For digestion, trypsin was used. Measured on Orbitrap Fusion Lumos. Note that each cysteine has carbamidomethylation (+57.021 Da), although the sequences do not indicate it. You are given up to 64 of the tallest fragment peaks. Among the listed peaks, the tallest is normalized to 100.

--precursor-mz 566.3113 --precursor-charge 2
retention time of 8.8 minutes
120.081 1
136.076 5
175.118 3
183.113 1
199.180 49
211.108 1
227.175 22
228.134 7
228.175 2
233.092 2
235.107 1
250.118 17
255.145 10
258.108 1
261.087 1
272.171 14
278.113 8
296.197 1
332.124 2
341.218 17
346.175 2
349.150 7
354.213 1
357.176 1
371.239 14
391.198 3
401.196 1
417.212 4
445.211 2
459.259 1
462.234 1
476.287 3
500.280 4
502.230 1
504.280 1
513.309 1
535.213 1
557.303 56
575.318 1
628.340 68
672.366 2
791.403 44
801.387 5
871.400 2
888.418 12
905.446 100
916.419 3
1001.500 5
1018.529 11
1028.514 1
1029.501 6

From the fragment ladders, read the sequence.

With a charge of 2+, the precursor at m/z 566.3113 amounts to 1130.608 Da as a neutral molecule.

y-ion ladder, read starting at the C-terminus, from H2O plus a proton (19.018):
y1 175.118: +156.100 = R
y2 272.171: +97.053 = P
y3 371.239: +99.068 = V
y4 500.280: +129.041 = E
y5 557.303: +57.023 = G
y6 628.340: +71.037 = A
y7 791.403: +163.063 = Y
y8 905.446: +114.043 = N
y9 1018.529: +113.083 = L/I
MH+ - last y ion: 113.09 = L/I

b series | from N-terminus | start H+ (1.007):
b2 227.175: +226.168 = a mass that would fit L/I + L/I
b3 341.218: +114.043 = N
b4 504.280: +163.062 = Y
b5 575.318: +71.038 = A

The peptide that matches is LLNYAGEVPR, with a calculated mass of 1130.608 Da. These steps cannot tell L from I.

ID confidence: secure, 99%
Labelled peaks: {"y1 +R": 175.12, "y2 +P": 272.17, "y3 +V": 371.24, "y4 +E": 500.28, "y5 +G": 557.30, "y6 +A": 628.34, "y7 +Y": 791.40, "y8 +N": 905.45, "y9 +L": 1018.53, "b2 +LL": 227.18, "b3 +N": 341.22, "b4 +Y": 504.28, "b5 +A": 575.32, "y2-NH3": 255.15, "y3-NH3": 354.21, "y8-NH3": 888.42, "y9-NH3": 1001.50, "a2": 199.18, "a4": 476.29, "internal LN": 228.13, "internal YA": 235.11, "internal NY-CO": 250.12, "internal AGE": 258.11, "internal NY": 278.11, "internal NYA": 349.15, "internal AGEV": 357.18, "internal LNY": 391.20, "internal LNYA": 462.23, "immonium Y": 136.08}